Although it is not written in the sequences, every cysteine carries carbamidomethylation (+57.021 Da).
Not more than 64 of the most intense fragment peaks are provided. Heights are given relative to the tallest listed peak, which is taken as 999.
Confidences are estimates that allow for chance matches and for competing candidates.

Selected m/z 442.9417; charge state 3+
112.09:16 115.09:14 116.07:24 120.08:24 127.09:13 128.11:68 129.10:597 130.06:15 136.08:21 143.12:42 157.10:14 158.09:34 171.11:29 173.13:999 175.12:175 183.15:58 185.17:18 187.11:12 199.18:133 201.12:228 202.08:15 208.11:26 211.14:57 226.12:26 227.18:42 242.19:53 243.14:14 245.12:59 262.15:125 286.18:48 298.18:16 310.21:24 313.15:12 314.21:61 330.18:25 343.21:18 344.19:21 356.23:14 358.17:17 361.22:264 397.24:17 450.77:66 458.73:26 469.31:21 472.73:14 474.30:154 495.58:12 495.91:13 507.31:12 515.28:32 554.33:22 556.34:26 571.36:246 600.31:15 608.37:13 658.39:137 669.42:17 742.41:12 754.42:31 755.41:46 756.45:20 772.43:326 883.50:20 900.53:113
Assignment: SLLLKNSPLVSR
Est. probability: 99%
PTMs: none
Intensity explained: 76%
Observed mass: 1325.803 Da
Termini: one end was not made by the enzyme
Peak assignments:
y1 +R	175.12
y2 +S	262.15
y3 +V	361.22
y4 +L	474.30
y5 +P	571.36
y5++	286.18
y6 +S	658.39
y7 +N	772.43
y8 +K	900.53
y8++	450.77
y9++ +L	507.31
b2 +SL	201.12
b3 +L	314.21
b6 +LKN	669.42
y1-NH3	158.09
y2-NH3	245.12
y3-H2O	343.21
y3-NH3	344.19
y5-NH3	554.33
y7-H2O	754.42
y7-NH3	755.41
y8-NH3	883.50
a2	173.13
internal PL-CO	183.15
internal VS	187.11
internal LL-CO	199.18
internal NS	202.08
internal PL	211.14
internal LL	227.18
internal LK	242.19
internal KN	243.14
internal PLV	310.21
internal KNS	330.18
internal LKN	356.23
internal SPLV	397.24
internal LLKN	469.31
imm. R-NH3	112.09

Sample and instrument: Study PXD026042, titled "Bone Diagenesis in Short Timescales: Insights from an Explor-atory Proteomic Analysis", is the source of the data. This sample is of Rattus rattus origin. Bone decalcified in 10% formic acid; the insoluble pellet was extracted with guanidine hydrochloride, buffer-exchanged, reduced, alkylated, trypsin-digested and C18-desalted; nanoLC-MS/MS on a Q Exactive Plus with a top-10 DDA method. Experimental condition: material: limb bone; extract: acid-insoluble guanidine hydrochloride extract. The digesting enzyme was trypsin.